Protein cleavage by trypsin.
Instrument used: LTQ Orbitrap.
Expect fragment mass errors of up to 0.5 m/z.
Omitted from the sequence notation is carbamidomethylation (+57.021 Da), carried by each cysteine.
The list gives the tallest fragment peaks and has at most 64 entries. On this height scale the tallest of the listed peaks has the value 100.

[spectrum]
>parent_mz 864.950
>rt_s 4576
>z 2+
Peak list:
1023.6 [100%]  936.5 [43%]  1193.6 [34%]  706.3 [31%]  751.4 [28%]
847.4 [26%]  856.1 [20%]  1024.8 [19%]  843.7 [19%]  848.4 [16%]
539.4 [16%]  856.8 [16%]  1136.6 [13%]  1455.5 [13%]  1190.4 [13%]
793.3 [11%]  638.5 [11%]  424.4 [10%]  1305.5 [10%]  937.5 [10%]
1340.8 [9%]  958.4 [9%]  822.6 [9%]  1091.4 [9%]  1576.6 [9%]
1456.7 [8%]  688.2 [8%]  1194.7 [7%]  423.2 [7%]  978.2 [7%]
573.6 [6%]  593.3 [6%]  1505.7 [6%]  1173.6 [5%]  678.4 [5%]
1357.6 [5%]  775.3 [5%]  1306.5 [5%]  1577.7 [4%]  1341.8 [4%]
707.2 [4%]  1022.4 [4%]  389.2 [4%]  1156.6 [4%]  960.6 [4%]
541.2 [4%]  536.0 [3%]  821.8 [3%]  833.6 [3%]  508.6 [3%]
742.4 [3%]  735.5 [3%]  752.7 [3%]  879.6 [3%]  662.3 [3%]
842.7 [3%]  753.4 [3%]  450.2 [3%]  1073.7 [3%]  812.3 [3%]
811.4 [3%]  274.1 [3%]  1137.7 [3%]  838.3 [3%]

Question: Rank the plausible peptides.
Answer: LCDFGISGQLVDSIAK[Label:13C(6)]
Confidence: 0.99

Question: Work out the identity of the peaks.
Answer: 274.1 [b2], 389.2 [b3], 424.4 [y4], 536.0 [b4], 539.4 [y5], 593.3 [b5], 638.5 [y6], 678.4 [a6], 688.2 [b6-H2O], 706.3 [b6], 707.2 [b6 M+1], 751.4 [y7], 775.3 [b7-H2O], 793.3 [b7], 856.1 [parent-H2O²⁺], 856.8 [parent-NH3²⁺], 879.6 [y8], 936.5 [y9], 937.5 [y9 M+1], 1023.6 [y10], 1024.8 [y10 M+1], 1091.4 [b10], 1136.6 [y11], 1137.7 [y11 M+1], 1173.6 [b11-NH3], 1190.4 [b11], 1193.6 [y12], 1194.7 [y12 M+1], 1305.5 [b12], 1306.5 [b12 M+1], 1340.8 [y13], 1341.8 [y13 M+1], 1455.5 [y14], 1456.7 [y14 M+1], 1505.7 [b14], 1576.6 [b15], 1577.7 [b15 M+1]